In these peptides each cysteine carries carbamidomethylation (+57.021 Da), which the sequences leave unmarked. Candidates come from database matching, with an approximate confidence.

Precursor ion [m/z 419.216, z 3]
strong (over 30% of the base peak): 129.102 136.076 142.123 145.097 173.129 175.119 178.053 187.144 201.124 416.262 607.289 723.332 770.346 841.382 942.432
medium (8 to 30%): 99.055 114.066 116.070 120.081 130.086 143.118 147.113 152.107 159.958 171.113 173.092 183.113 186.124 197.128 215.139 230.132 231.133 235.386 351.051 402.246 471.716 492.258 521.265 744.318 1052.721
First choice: LTVTAYDCGKK, 99%
Cleavages seen: 7 of 10; Species: Homo sapiens; Neutral mass: 1254.626 Da
What each peak is:
129.10  y1-H2O
130.09  y1-NH3
136.08  imm Y
147.11  y1
187.14  a2
197.13  b2-H2O
215.14  b2
471.72  y8^2
492.26  y4
521.27  y9^2
607.29  y5
770.35  y6
841.38  y7
942.43  y8

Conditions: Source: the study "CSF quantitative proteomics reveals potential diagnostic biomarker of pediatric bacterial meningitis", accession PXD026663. This one is from Homo sapiens. Sample conditions: material: cerebrospinal fluid. enzyme=trypsin. Data acquired on Q Exactive. Peaks come from MaxQuant's processed lists, in which most multiply charged fragments are given as 1+.